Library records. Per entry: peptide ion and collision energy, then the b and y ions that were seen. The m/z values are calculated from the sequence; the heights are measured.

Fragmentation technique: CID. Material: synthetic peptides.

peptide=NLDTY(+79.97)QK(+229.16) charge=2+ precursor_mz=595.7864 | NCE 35
228.134 31 b2
343.161 14 b3
376.276 57 y1
424.709 26 y4^2
444.209 24 b4
482.223 54 y5^2
504.334 71 y2
538.765 36 y6^2
687.239 23 b5
747.364 51 y3
815.297 20 b6
848.412 65 y4
963.439 100 y5

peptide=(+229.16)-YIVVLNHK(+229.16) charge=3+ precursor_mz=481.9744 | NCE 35
188.642 2 y1^2
257.171 66 y2^2
314.192 40 y3^2
370.734 32 y4^2
376.276 100 y1
393.234 4 b1
420.269 8 y5^2
469.803 46 y6^2
506.318 14 b2
513.335 67 y2
526.345 8 y7^2
534.824 29 b7^2
605.386 48 b3
627.378 45 y3
704.454 89 b4
740.462 8 y4
817.539 33 b5
839.530 3 y5
931.581 32 b6

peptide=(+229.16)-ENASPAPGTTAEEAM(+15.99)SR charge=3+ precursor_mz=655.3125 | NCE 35
262.151 8 y2
359.213 2 b1
409.186 14 y3
455.700 3 y8^2
473.256 3 b2
480.223 19 y4
506.224 3 y9^2
544.293 5 b3
583.261 88 y11^2
609.266 17 y5
631.325 26 b4
667.306 9 y13^2
728.378 2 b5
738.309 36 y6
799.415 100 b6
809.346 20 y7
896.468 3 b7
910.393 9 y8
953.489 4 b8
1011.441 3 y9
1054.537 3 b9
1068.463 2 y10
1155.584 2 b10
1165.515 11 y11
1226.621 2 b11

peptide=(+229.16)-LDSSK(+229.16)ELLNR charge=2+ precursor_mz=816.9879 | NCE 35
343.254 5 b1
402.246 2 y3
458.281 43 b2
515.330 22 y4
545.313 2 b3
559.827 8 b6^2
588.351 100 y8^2
616.369 13 b7^2
632.345 3 b4
644.373 20 y5
645.864 14 y9^2
672.911 17 b8^2
729.932 41 b9^2
989.603 5 b5
1001.630 5 y6
1088.662 8 y7
1118.646 24 b6
1175.695 49 y8
1231.730 4 b7
1290.721 17 y9
1344.814 9 b8
1458.857 15 b9

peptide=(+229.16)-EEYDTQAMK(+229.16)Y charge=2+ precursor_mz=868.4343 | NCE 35
359.213 12 b1
488.255 22 b2
539.339 17 y2
543.279 2 y7^2
651.319 11 b3
670.380 18 y3
741.417 21 y4
766.346 100 b4
777.897 95 b9^2
970.523 84 y6
995.452 15 b6
1066.489 22 b7
1085.550 16 y7
1197.530 15 b8
1248.613 20 y8
1377.656 13 y9

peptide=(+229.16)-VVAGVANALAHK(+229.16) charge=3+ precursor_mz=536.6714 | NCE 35
257.171 43 y2^2
292.690 20 y3^2
329.239 5 b1
349.232 13 y4^2
376.276 54 y1
384.750 8 y5^2
428.307 5 b2
441.772 7 y6^2
477.290 5 y7^2
499.344 5 b3
513.335 100 y2
555.335 2 y9^2
556.366 18 b4
584.372 74 y3
590.854 2 y10^2
616.869 10 b11^2
640.388 10 y11^2
655.434 52 b5
697.456 20 y4
726.471 44 b6
768.493 3 y5
840.514 10 b7
882.536 2 y6
911.551 25 b8
1024.635 10 b9
1095.672 16 b10

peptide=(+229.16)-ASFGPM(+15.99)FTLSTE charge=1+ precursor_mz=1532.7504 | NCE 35
535.308 46 b3
592.329 56 b4
689.382 17 b5
697.340 4 y6
836.417 19 b6
941.428 37 y8
983.486 24 b7
998.450 11 y9
1084.533 69 b8
1145.518 9 y10
1197.618 100 b9
1232.550 24 y11
1284.650 81 b10
1385.697 57 b11

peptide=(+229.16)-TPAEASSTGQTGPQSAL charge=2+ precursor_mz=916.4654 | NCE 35
331.218 23 b1
499.308 25 b3
515.282 21 y5
572.304 67 y6
628.350 33 b4
673.352 2 y7
699.387 56 b5
786.419 66 b6
801.410 20 y8
858.432 67 y9
873.452 44 b7
959.479 31 y10
974.499 82 b8
1031.521 23 b9
1046.511 30 y11
1133.543 28 y12
1159.579 80 b10
1204.580 18 y13
1260.627 100 b11
1317.648 39 b12
1333.623 15 y14
1501.713 28 y16
1542.760 7 b14

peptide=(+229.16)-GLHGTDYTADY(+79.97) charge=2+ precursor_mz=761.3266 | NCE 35
262.048 2 y1
287.192 2 b1
348.206 1 b5^2
377.074 14 y2
400.276 5 b2
405.719 9 b6^2
448.112 12 y3
487.251 6 b7^2
537.335 14 b3
537.775 12 b8^2
549.159 9 y4
561.692 4 y9^2
573.293 9 b9^2
594.356 6 b4
618.234 8 y10^2
630.807 100 b10^2
695.404 23 b5
712.223 62 y5
810.431 17 b6
827.250 2 y6
928.297 2 y7
973.494 16 b7
985.319 5 y8
1074.542 11 b8
1122.378 2 y9
1145.579 14 b9
1260.606 2 b10

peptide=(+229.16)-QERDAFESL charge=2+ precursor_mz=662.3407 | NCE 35
219.134 4 y2
348.177 2 y3
358.229 7 b1
379.703 49 b4^2
415.222 5 b5^2
487.271 13 b2
488.756 19 b6^2
553.277 100 b7^2
566.282 3 y5
596.793 47 b8^2
643.372 4 b3
758.399 13 b4
829.437 3 b5
837.410 14 y7
966.453 8 y8
976.505 7 b6
1105.548 10 b7
1192.580 2 b8

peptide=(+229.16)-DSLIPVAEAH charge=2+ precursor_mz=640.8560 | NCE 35
227.114 14 y2
345.197 4 b1
356.156 4 y3
368.703 2 y7^2
427.194 15 y4
432.229 2 b2
468.761 2 y9^2
526.262 2 y5
545.313 20 b3
623.315 43 y6
658.397 100 b4
736.399 3 y7
755.450 2 b5
849.483 1 y8
854.518 23 b6
925.556 15 b7
936.515 3 y9
1054.598 36 b8
1125.635 78 b9

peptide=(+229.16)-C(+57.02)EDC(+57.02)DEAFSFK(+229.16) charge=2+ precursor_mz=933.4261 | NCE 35
376.276 27 y1
390.201 10 b1
519.243 18 b2
523.344 16 y2
536.779 6 y7^2
610.376 38 y3
616.795 2 y8^2
634.270 98 b3
738.829 2 y10^2
757.445 26 y4
794.301 7 b4
828.482 36 y5
909.328 100 b5
957.524 70 y6
1038.371 29 b6
1072.551 11 y7
1109.408 26 b7
1232.582 76 y8
1256.476 27 b8
1343.508 8 b9
1347.609 15 y9
1476.651 9 y10
1490.577 7 b10

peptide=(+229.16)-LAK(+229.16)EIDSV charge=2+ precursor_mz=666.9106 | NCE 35
343.254 6 b1
414.291 2 b2
450.800 23 b4^2
507.342 9 b5^2
564.855 100 b6^2
608.371 22 b7^2
900.592 1 b4
919.530 2 y6
990.567 6 y7

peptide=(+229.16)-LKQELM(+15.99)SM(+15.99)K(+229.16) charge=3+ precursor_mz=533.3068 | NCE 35
262.159 2 y2^2
300.208 5 b3^2
305.675 12 y3^2
364.729 20 b4^2
376.276 50 y1
379.193 33 y4^2
421.271 34 b5^2
435.735 42 y5^2
471.349 31 b2
494.789 53 b6^2
500.256 11 y6^2
523.311 34 y2
538.305 6 b7^2
564.286 9 y7^2
599.408 14 b3
610.343 100 y3
611.822 47 b8^2
728.450 33 b4
757.379 44 y4
841.534 28 b5
870.463 6 y5
988.570 5 b6